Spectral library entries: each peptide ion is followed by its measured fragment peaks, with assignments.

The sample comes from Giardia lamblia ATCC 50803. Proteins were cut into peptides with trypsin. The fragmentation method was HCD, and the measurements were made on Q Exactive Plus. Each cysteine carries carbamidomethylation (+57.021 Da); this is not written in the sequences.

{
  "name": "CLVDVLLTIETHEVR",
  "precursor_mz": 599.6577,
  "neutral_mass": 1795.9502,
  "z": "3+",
  "moz": [129.066, 129.102, 132.102, 133.043, 136.075, 139.075, 147.113, 155.117, 161.038, 169.085, 173.128, 175.119, 183.114, 185.164, 187.108, 187.145, 197.079, 197.129, 199.180, 201.106, 201.124, 209.078, 213.160, 215.103, 215.139, 223.094, 229.119, 242.149, 243.134, 244.092, 246.127, 248.123, 267.121, 274.121, 274.187, 292.129, 295.116, 297.129, 309.131, 311.146, 312.154, 314.171, 325.162, 328.187, 337.161, 339.140, 341.156, 353.156, 373.190, 427.253, 441.271, 492.762, 540.293, 549.296, 549.805, 605.846, 610.287, 641.338, 713.395, 752.360, 770.380, 883.468, 984.508, 1097.597],
  "RelativeIntensity": [48, 52, 44, 192, 290, 92, 47, 89, 42, 95, 166, 158, 45, 82, 97, 108, 48, 46, 97, 45, 157, 48, 55, 147, 127, 49, 40, 91, 109, 40, 999, 48, 53, 291, 104, 97, 82, 42, 53, 172, 41, 218, 54, 186, 42, 88, 48, 45, 105, 96, 53, 105, 48, 48, 50, 41, 44, 176, 45, 52, 330, 216, 468, 207],
  "ann": ["", "", "", "a1", "", "", "", "", "", "", "", "y1", "", "internal LV-28", "internal VD-28", "internal LT-28", "", "internal LT-18", "", "", "internal EV-28", "", "internal LV", "internal VD", "internal LT", "", "internal EV", "", "internal IE", "", "a2", "", "", "b2", "y2", "", "", "", "", "", "", "internal VDV", "", "internal LVD", "", "", "", "", "b3", "internal LVDV", "internal DVLL", "y8^2+", "y4", "y9^2+", "", "y10^2+", "", "y5", "", "y6-18", "y6", "y7", "y8", "y9"]
}
Conf.: almost certain, 99%

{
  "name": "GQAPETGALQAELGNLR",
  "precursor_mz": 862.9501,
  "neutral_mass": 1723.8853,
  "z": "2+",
  "moz": [120.081, 129.066, 129.102, 136.076, 147.112, 169.061, 169.097, 175.119, 185.165, 186.087, 187.108, 199.108, 213.160, 215.138, 226.118, 227.102, 230.113, 231.116, 240.098, 243.132, 244.093, 257.124, 298.140, 301.114, 328.150, 417.248, 431.265, 456.212, 459.268, 530.331, 544.347, 551.256, 569.292, 572.353, 632.350, 664.337, 677.403, 691.415, 697.346, 701.395, 725.885, 726.385, 734.890, 761.403, 763.345, 770.414, 772.431, 779.368, 805.460, 819.474, 834.434, 878.435, 900.491, 971.510, 991.521, 1013.574, 1084.609, 1120.576, 1141.635, 1242.682, 1299.630, 1371.721, 1468.776, 1540.822],
  "RelativeIntensity": [244, 107, 139, 294, 100, 191, 93, 226, 107, 875, 238, 150, 94, 123, 102, 358, 97, 97, 98, 119, 122, 345, 121, 104, 224, 150, 183, 132, 291, 162, 217, 137, 106, 260, 129, 145, 203, 280, 95, 276, 202, 220, 999, 96, 105, 241, 517, 252, 157, 157, 93, 503, 570, 100, 233, 502, 231, 190, 589, 476, 100, 159, 636, 95],
  "ann": ["", "internal GA", "", "", "", "b2-17", "internal AP", "y1", "", "b2", "", "internal PE-28", "", "internal EL-28", "", "internal PE", "internal TGA", "", "b3-17", "internal EL", "", "b3", "internal APE", "", "internal PET", "", "", "internal PETGA", "y4", "", "", "", "internal PETGAL", "y5", "", "", "", "", "", "y6", "y14-18^2+", "y14-17^2+", "y14^2+", "y15-18^2+", "", "y15^2+", "y7", "", "", "", "y16^2+", "", "y8", "", "", "y9", "y10", "", "y11", "y12", "", "y13", "y14", ""]
}
Conf.: almost certain, 99%

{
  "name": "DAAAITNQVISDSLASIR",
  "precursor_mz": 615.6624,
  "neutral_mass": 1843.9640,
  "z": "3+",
  "moz": [129.102, 136.075, 137.057, 139.075, 143.118, 157.133, 159.077, 167.071, 169.086, 173.128, 175.119, 181.084, 183.064, 185.129, 185.165, 187.071, 195.100, 197.079, 199.181, 201.123, 209.079, 213.086, 215.139, 216.097, 237.110, 258.108, 267.120, 269.136, 295.151, 298.139, 299.143, 311.112, 311.145, 311.179, 313.161, 327.139, 327.176, 329.146, 337.163, 339.141, 344.155, 369.187, 375.235, 414.239, 442.228, 443.224, 446.271, 474.730, 504.277, 556.307, 559.353, 617.343, 646.386, 746.393, 750.316, 761.415, 808.418, 848.448, 849.405, 884.453, 943.539, 959.414, 961.529, 1060.600],
  "RelativeIntensity": [176, 203, 245, 171, 54, 58, 307, 67, 225, 182, 253, 61, 72, 62, 69, 525, 92, 95, 104, 74, 81, 70, 56, 56, 70, 545, 61, 86, 76, 55, 79, 76, 410, 99, 188, 286, 84, 501, 56, 69, 193, 76, 188, 67, 196, 176, 430, 67, 56, 59, 94, 60, 279, 175, 57, 202, 60, 999, 409, 72, 56, 76, 940, 181],
  "ann": ["", "", "", "", "", "internal AI-28", "a2", "", "", "internal IS-28", "y1", "", "", "internal AI", "", "b2", "", "", "", "internal IS", "", "", "internal IT", "internal TN", "", "b3", "", "", "", "", "", "", "", "", "", "", "", "b4", "", "", "internal TNQ", "", "y3", "", "b5", "internal TNQV", "y4", "", "", "", "y5", "", "y6", "", "", "y7", "", "y8", "", "b9", "", "", "y9", "y10"]
}
Conf.: almost certain, 99%

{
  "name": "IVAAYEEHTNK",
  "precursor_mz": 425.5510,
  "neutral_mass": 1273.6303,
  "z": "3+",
  "moz": [101.071, 102.055, 104.053, 106.032, 110.072, 115.087, 120.081, 129.102, 130.087, 136.076, 141.066, 143.082, 143.118, 147.113, 157.134, 167.092, 169.133, 171.113, 173.092, 173.129, 175.119, 185.165, 187.144, 199.072, 201.123, 207.112, 213.160, 215.139, 229.118, 239.088, 243.133, 261.156, 280.597, 288.202, 289.602, 362.206, 377.173, 382.179, 391.853, 392.190, 398.189, 404.227, 423.215, 432.256, 456.721, 460.708, 478.225, 479.758, 496.228, 499.262, 515.274, 531.747, 545.301, 547.298, 577.295, 596.355, 608.266, 624.223, 628.309, 735.366, 749.363, 757.344, 920.411, 991.441],
  "RelativeIntensity": [216, 293, 183, 118, 515, 392, 249, 971, 291, 898, 276, 250, 342, 474, 257, 146, 116, 226, 121, 202, 531, 999, 190, 129, 246, 144, 232, 186, 116, 159, 115, 116, 113, 113, 175, 130, 125, 192, 224, 265, 115, 147, 260, 128, 120, 255, 112, 227, 138, 115, 307, 195, 117, 174, 208, 121, 141, 151, 165, 125, 140, 227, 243, 111],
  "ann": ["", "imm. E", "", "", "imm. H", "", "", "y1-18", "y1-17", "imm. Y", "", "", "", "y1", "", "", "", "", "y3-17^2+", "", "", "a2", "", "", "", "", "b2", "", "", "", "", "y2", "", "", "", "y3", "", "", "", "", "", "", "", "", "", "y7^2+", "", "", "y8^2+", "y4", "", "y9^2+", "", "", "", "", "", "", "y5", "", "", "y6", "y7", "y8"]
}
Conf.: almost certain, 99%

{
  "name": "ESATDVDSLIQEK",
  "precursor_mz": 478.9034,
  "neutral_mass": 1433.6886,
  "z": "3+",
  "moz": [101.071, 102.055, 104.053, 106.050, 110.072, 120.081, 127.050, 129.066, 129.102, 130.087, 136.076, 145.061, 147.113, 159.076, 171.077, 173.056, 173.128, 175.119, 185.165, 187.108, 187.144, 189.087, 199.071, 201.124, 213.160, 215.139, 217.082, 224.103, 233.165, 242.150, 243.108, 243.133, 258.145, 266.154, 267.134, 270.108, 276.155, 284.171, 294.144, 312.155, 314.207, 353.145, 355.207, 385.256, 386.202, 387.187, 404.214, 441.197, 468.173, 468.292, 486.184, 498.340, 504.192, 517.298, 581.378, 609.371, 627.383, 630.383, 717.414, 740.467, 742.459, 744.441, 815.477, 832.440],
  "RelativeIntensity": [323, 257, 170, 121, 218, 424, 642, 153, 351, 128, 362, 270, 273, 150, 243, 399, 389, 318, 182, 180, 442, 152, 329, 237, 202, 340, 287, 132, 147, 162, 156, 281, 202, 121, 415, 221, 239, 279, 150, 259, 130, 251, 197, 999, 271, 326, 272, 138, 276, 173, 215, 696, 155, 951, 164, 127, 780, 189, 262, 214, 345, 325, 320, 222],
  "ann": ["imm. Q", "a1", "", "", "", "", "", "", "y1-18", "y1-17", "", "", "y1", "", "", "", "", "", "", "", "", "a2", "b2-18", "", "", "", "b2", "", "", "", "", "", "y2-18", "", "", "b3-18", "y2", "", "", "", "internal SLI", "", "", "", "y3-18", "y3-17", "y3", "", "", "", "b5-18", "", "b5", "y4", "", "", "", "y5", "y6", "", "", "", "", "y7"]
}
Conf.: almost certain, 99%